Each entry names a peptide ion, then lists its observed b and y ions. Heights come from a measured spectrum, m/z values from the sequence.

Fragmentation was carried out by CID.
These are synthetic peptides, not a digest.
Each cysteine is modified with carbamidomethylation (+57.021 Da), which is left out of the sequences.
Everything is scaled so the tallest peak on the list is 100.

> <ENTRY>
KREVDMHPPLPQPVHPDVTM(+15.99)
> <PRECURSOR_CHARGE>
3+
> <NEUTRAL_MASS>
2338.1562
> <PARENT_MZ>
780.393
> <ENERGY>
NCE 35
# 质荷比 相对强度 归属
257.161 1 b4^2
267.101 4 y2
285.203 1 b2
358.158 1 y6^2
366.169 1 y3
407.692 1 y7^2
414.246 1 b3
448.724 8 b7^2
456.218 1 y8^2
481.196 1 y4
497.250 8 b8^2
513.314 1 b4
520.247 1 y9^2
545.777 2 b9^2
568.774 2 y10^2
578.249 31 y5
602.319 16 b10^2
625.316 2 y11^2
628.341 44 b5
650.845 2 b11^2
673.842 3 y12^2
714.874 16 b12^2
715.308 13 y6
722.369 100 y13^2
759.382 53 b6
763.401 7 b13^2
812.935 18 b14^2
814.376 3 y7
856.418 42 y15^2
881.464 88 b15^2
896.441 73 b7
911.429 9 y8
929.991 1 b16^2
963.466 1 y17^2
987.504 11 b17^2
993.493 1 b8
1027.987 3 y18^2
1037.039 13 b18^2
1039.488 1 y9
1087.562 5 b19^2
1090.546 1 b9
1136.541 17 y10
1203.630 3 b10
1249.625 1 y11
1300.683 1 b11
1346.677 4 y12
1428.742 1 b12
1443.730 3 y13
1624.863 1 b14
$$$$

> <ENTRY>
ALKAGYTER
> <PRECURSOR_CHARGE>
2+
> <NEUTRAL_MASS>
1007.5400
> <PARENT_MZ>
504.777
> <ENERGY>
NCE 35
# 质荷比 相对强度 归属
175.119 6 y1
185.128 3 b2
221.145 1 b5^2
284.640 1 y4^2
304.162 2 y2
313.151 8 y5^2
313.223 8 b3
353.200 1 b7^2
384.261 26 b4
405.209 4 y3
412.717 100 y7^2
441.282 8 b5
469.259 11 y8^2
568.273 7 y4
604.345 4 b6
625.294 52 y5
696.331 83 y6
705.393 1 b7
824.426 14 y7
834.436 7 b8
937.510 1 y8
$$$$

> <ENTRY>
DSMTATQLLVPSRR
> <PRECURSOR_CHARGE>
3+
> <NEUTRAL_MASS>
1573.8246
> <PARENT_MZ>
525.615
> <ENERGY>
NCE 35
# 质荷比 相对强度 归属
166.114 1 y2^2
175.119 8 y1
203.066 7 b2
209.630 1 y3^2
258.156 4 y4^2
331.220 1 y2
334.107 4 b3
364.232 2 y6^2
418.252 4 y3
420.774 1 y7^2
435.154 9 b4
484.804 5 y8^2
506.192 8 b5
515.305 6 y4
570.846 37 y10^2
607.239 3 b6
614.373 2 y5
686.890 100 y12^2
700.864 2 b13^2
727.457 1 y6
730.406 2 y13^2
735.298 6 b7
840.541 1 y7
848.382 1 b8
961.466 2 b9
968.600 1 y8
1060.534 1 b10
1069.648 1 y9
1140.685 1 y10
1157.587 1 b11
1244.619 1 b12
1400.720 1 b13
$$$$

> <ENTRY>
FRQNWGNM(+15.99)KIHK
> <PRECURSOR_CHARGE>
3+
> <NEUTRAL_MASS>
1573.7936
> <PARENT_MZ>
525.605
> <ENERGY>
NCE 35
# 质荷比 相对强度 归属
147.113 1 y1
199.132 1 y3^2
263.179 1 y4^2
284.172 3 y2
304.177 3 b2
336.697 2 y5^2
366.682 2 b5^2
393.718 2 y6^2
395.193 10 b6^2
397.256 4 y3
422.229 30 y7^2
432.235 3 b3
452.215 100 b7^2
515.269 4 y8^2
525.351 1 y4
525.732 1 b8^2
546.278 10 b4
572.290 2 y9^2
589.780 3 b9^2
636.319 2 y10^2
646.322 11 b10^2
672.386 2 y5
714.370 3 y11^2
714.851 45 b11^2
732.358 6 b5
786.429 3 y6
789.379 4 b6
843.451 4 y7
903.422 3 b7
1050.457 1 b8
1178.552 1 b9
1291.636 1 b10
$$$$

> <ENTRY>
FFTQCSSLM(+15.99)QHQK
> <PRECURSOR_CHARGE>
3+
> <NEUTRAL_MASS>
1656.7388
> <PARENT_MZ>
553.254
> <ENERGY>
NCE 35
# 质荷比 相对强度 归属
147.113 1 y1
206.619 1 y3^2
275.171 1 y2
295.144 9 b2
344.166 1 y5^2
396.192 2 b3
400.708 1 y6^2
412.230 1 y3
444.224 1 y7^2
487.740 2 y8^2
524.250 2 b4
540.289 1 y4
567.755 8 y9^2
631.784 8 y10^2
682.308 100 y11^2
687.324 2 y5
692.295 1 b11^2
755.842 12 y12^2
756.324 12 b12^2
771.313 1 b6
800.408 1 y6
858.345 1 b7
887.440 1 y7
971.429 1 b8
974.472 1 y8
1134.503 1 y9
1246.523 1 b10
1262.562 1 y10
$$$$

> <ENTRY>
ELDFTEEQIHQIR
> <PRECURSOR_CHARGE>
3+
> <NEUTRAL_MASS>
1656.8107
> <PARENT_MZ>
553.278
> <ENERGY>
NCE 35
# 质荷比 相对强度 归属
175.119 1 y1
243.134 1 b2
277.164 2 y4^2
288.203 1 y2
333.706 2 y5^2
358.161 1 b3
397.735 4 y6^2
416.262 1 y3
462.257 11 y7^2
505.229 1 b4
526.778 41 y8^2
553.320 1 y4
577.302 100 y9^2
606.277 1 b5
650.836 16 y10^2
666.405 1 y5
685.815 1 b11^2
708.349 23 y11^2
735.320 1 b6
742.357 1 b12^2
764.891 1 y12^2
794.463 1 y6
864.362 1 b7
923.506 1 y7
992.421 1 b8
1105.505 1 b9
1242.564 1 b10
$$$$

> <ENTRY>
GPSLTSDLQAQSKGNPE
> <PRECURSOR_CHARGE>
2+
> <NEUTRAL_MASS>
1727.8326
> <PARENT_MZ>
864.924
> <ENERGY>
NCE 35
# 质荷比 相对强度 归属
245.113 11 y2
355.198 2 b4
359.156 2 y3
416.178 2 y4
456.245 4 b5
536.275 1 y10^2
543.277 3 b6
544.273 9 y5
631.305 23 y6
637.305 2 y12^2
657.338 3 b13^2
658.304 8 b7
687.828 4 y13^2
742.871 52 b15^2
744.370 5 y14^2
759.363 22 y7
771.388 11 b8
787.886 4 y15^2
791.397 90 b16^2
830.400 31 y8
836.413 6 y16^2
899.447 10 b9
958.459 13 y9
970.484 11 b10
1071.543 16 y10
1098.543 14 b11
1185.575 4 b12
1186.570 10 y11
1273.602 16 y12
1313.670 13 b13
1370.691 9 b14
1374.650 10 y13
1484.734 100 b15
1487.734 2 y14
1574.766 1 y15
1581.787 1 b16
$$$$

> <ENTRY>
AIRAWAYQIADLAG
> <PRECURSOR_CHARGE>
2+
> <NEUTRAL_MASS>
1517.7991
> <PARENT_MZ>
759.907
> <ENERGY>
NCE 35
# 质荷比 相对强度 归属
260.160 1 y3
341.230 3 b3
375.187 1 y4
412.267 1 b4
416.727 1 b7^2
446.225 2 y5
480.756 1 b8^2
537.298 4 b9^2
559.309 3 y6
572.817 4 b10^2
598.346 5 b5
630.330 53 b11^2
669.383 5 b6
686.872 67 b12^2
687.367 67 y7
722.391 100 b13^2
724.388 3 y13^2
832.446 7 b7
850.430 3 y8
921.468 1 y9
960.505 8 b8
1073.589 10 b9
1107.547 1 y10
1144.626 7 b10
1178.584 1 y11
1259.653 8 b11
1334.685 1 y12
1372.737 1 b12
$$$$

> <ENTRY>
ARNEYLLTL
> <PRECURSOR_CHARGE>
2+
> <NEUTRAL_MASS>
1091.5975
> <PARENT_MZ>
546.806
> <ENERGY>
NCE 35
# 质荷比 相对强度 归属
228.146 1 b2
233.150 29 y2
342.188 1 b3
346.234 7 y3
374.193 1 b6^2
430.735 5 b7^2
459.318 5 y4
471.231 2 b4
481.259 100 b8^2
511.287 1 y8^2
622.381 1 y5
634.294 4 b5
747.378 15 b6
860.462 54 b7
865.467 1 y7
961.510 7 b8
$$$$

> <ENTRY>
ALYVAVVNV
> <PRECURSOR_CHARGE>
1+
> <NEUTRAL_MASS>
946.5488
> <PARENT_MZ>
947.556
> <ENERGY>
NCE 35
# 质荷比 相对强度 归属
331.198 1 y3
348.192 2 b3
430.266 1 y4
447.260 5 b4
501.303 7 y5
518.297 23 b5
600.372 7 y6
617.366 90 b6
716.434 100 b7
763.435 2 y7
830.477 29 b8
876.519 1 y8
$$$$

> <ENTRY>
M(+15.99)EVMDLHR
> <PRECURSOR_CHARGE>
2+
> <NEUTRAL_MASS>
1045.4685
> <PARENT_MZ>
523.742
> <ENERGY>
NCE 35
# 质荷比 相对强度 归属
175.119 11 y1
270.648 1 y4^2
277.085 30 b2
312.178 22 y2
336.168 1 y5^2
376.154 62 b3
385.703 8 y6^2
425.262 29 y3
450.224 1 y7^2
507.194 8 b4
540.289 31 y4
622.221 12 b5
671.329 100 y5
735.305 5 b6
770.398 72 y6
872.364 15 b7
899.440 6 y7
$$$$

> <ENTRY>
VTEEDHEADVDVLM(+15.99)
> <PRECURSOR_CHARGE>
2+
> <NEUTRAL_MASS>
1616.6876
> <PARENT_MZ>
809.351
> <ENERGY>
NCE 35
# 质荷比 相对强度 归属
279.137 28 y2
330.166 1 b3
378.206 6 y3
420.672 1 b7^2
456.191 1 b8^2
459.209 1 b4
493.233 27 y4
522.737 1 y9^2
563.238 3 b10^2
574.235 1 b5
580.250 2 y10^2
592.301 6 y5
620.752 24 b11^2
644.772 4 y11^2
670.286 22 b12^2
707.328 8 y6
709.293 4 y12^2
711.294 2 b6
726.828 24 b13^2
778.365 5 y7
840.337 3 b7
907.408 1 y8
911.374 13 b8
1026.401 14 b9
1044.467 1 y9
1125.469 84 b10
1159.494 1 y10
1240.496 33 b11
1288.536 1 y11
1339.565 100 b12
1452.649 75 b13
$$$$

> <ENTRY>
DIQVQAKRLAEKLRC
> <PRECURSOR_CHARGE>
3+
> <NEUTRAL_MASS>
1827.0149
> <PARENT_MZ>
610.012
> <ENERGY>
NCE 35
# 质荷比 相对强度 归属
179.048 1 y1
229.118 7 b2
288.668 1 y4^2
335.150 1 y2
353.189 1 y5^2
357.177 13 b3
388.708 1 y6^2
392.222 1 b7^2
445.250 1 y7^2
448.234 5 y3
456.245 5 b4
470.272 3 b8^2
523.300 11 y8^2
526.814 2 b9^2
562.333 3 b10^2
576.329 10 y4
584.304 3 b5
587.348 14 y9^2
622.866 14 y10^2
626.854 3 b11^2
655.341 2 b6
686.896 45 y11^2
690.902 7 b12^2
705.371 10 y5
736.430 100 y12^2
747.444 3 b13^2
776.408 4 y6
783.436 5 b7
800.459 64 y13^2
825.494 4 b14^2
857.001 1 y14^2
889.492 4 y7
939.537 1 b8
1045.594 1 y8
1052.621 1 b9
1123.658 1 b10
1252.701 1 b11
1372.784 1 y11
1380.796 1 b12
$$$$